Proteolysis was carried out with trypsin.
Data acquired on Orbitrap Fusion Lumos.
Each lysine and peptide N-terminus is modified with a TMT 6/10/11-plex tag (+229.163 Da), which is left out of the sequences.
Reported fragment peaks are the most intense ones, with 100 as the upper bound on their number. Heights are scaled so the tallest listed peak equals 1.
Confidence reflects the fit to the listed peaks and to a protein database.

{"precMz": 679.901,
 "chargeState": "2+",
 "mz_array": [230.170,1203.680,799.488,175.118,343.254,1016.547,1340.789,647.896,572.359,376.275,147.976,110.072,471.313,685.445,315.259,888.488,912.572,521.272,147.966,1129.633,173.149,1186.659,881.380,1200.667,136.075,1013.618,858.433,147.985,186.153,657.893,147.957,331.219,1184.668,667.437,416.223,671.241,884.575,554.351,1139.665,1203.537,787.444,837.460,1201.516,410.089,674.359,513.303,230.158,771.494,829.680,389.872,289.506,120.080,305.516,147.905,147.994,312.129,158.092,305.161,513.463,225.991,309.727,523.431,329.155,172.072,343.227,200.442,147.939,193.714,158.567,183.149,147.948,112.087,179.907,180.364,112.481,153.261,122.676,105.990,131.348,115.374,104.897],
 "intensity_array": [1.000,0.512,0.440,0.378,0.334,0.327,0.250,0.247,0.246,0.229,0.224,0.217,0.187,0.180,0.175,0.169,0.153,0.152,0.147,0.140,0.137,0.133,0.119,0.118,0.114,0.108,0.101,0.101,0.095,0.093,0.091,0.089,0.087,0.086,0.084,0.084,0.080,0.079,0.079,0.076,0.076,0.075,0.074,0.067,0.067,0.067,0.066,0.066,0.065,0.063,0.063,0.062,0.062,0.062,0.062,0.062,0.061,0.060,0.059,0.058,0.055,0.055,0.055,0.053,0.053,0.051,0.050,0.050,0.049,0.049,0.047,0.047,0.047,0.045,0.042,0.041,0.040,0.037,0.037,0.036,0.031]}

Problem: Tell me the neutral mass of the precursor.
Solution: Multiplying (m/z − 1.00728) by 2 gives a neutral mass of 1357.787 Da.

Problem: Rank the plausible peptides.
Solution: LQTLNLTGNR
Probability: 0.99

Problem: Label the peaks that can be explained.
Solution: 230.170 is whole tag | 799.488 is b5 | 175.118 is y1 | 343.254 is b1 | 1016.547 is y9 | 572.359 is b3 | 471.313 is b2 | 685.445 is b4 | 315.259 is a1 | 888.488 is y8 | 912.572 is b6 | 1013.618 is b7 | 667.437 is b4-H2O | 884.575 is a6 | 554.351 is b3-H2O | 787.444 is y7 | 674.359 is y6 | 771.494 is a5 | 158.092 is y1-NH3 | 329.155 is y3-NH3 | 112.087 is imm R-NH3

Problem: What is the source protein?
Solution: Leucine rich repeat containing 47 (LRRC47, A0A8P0SNM0), residues 288 to 297; it is shared, with other genes numbering 2.